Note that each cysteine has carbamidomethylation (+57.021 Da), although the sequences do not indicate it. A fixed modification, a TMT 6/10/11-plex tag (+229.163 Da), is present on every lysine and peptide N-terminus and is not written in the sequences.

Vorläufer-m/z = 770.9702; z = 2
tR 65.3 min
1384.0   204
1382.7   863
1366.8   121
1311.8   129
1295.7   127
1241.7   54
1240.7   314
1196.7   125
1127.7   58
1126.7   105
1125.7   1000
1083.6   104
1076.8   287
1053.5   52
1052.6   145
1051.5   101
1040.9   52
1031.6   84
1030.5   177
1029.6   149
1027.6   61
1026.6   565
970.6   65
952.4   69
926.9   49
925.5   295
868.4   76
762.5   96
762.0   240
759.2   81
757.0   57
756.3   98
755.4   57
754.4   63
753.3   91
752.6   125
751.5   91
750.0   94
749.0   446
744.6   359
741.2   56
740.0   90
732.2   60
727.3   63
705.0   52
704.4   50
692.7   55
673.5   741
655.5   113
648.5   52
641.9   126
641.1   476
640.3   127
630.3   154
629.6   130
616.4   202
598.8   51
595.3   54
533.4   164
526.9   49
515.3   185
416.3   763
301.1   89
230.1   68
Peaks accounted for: 925.5 y9, 1026.6 y10, 1125.7 y11, 1240.7 y12, 301.1 b1, 416.3 b2, 515.3 b3, 616.4 b4, 673.5 b5, 970.6 b8, 1083.6 b9, 1196.7 b10, 1295.7 b11, 1366.8 b12, 751.5 y7-H2O, 752.6 y7-NH3, 952.4 b8-H2O, 655.5 b5-H2O or y6-NH3, 762.0 parent-H2O 2+, 1027.6 y10 isotope, 1126.7 y11 isotope, 1241.7 y12 isotope
Putative peptide: ADVTGVPTLLVAR (near certain)
PTMs: only the fixed ones; Molecular formula: C66[13C]4H122N17[15N]O20; Theoretical neutral mass: 1539.9187 Da; Bond coverage: 10 of 12; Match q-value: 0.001; Protein: Isocitrate lyase (aceA, P0A9G6); Protein positions: 220-232; Neutral mass: 1539.926 Da; Order taken from the database: V6-T8

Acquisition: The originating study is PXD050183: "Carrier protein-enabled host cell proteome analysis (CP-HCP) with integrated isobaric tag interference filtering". The analysed material came from Escherichia coli. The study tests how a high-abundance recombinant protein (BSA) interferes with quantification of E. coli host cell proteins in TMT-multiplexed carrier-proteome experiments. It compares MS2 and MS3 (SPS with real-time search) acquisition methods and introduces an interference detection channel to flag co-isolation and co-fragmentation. Sample conditions: strain: DH5-alpha; material: cell lysate digest; medium: LB broth. Digestion of the proteins employed trypsin. Spectra from Orbitrap Fusion, fragmentation method CID. Fragment masses are of low resolution, good to about 0.5 m/z.